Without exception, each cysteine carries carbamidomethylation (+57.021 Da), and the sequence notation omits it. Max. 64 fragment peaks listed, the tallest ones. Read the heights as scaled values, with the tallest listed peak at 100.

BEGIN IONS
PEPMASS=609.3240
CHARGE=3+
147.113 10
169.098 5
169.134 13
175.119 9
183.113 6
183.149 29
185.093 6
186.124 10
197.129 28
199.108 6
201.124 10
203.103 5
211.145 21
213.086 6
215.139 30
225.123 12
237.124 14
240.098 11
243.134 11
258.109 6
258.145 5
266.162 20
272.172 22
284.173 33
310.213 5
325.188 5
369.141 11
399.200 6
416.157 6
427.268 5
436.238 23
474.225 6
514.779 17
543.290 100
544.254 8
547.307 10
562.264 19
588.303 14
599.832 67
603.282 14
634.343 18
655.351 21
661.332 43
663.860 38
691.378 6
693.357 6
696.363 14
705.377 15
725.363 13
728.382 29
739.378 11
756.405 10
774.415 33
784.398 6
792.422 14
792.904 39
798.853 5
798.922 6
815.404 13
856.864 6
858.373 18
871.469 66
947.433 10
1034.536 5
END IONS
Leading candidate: GKQLTYTYPLVYDHK (99%)
Mods: none
Error: +5.0 ppm
Intensity explained: 34%
Protein match: Deoxyribonuclease-2-alpha (Dnase2, P56542)
Protein positions: 173-187
Protein's organism: Mus musculus
Peak assignments:
- 147.113: y1
- 169.098: b2-NH3
- 186.124: b2
- 266.162: y2-H2O
- 284.173: y2
- 310.213: internal PLV
- 399.200: y3
- 416.157: internal YDH
- 427.268: b4
- 436.238: y7^2
- 544.254: y4-H2O
- 562.264: y4
- 588.303: internal PLVYD
- 661.332: y5
- 691.378: b6
- 705.377: b12-H2O^2
- 725.363: internal PLVYDH
- 756.405: y6-H2O
- 774.415: y6
- 792.422: b7
- 871.469: y7
- 1034.536: y8

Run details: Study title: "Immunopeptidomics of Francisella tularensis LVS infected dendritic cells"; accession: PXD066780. The spectra come from peptides that were not subjected to protease digestion. The measurements were made on Q Exactive.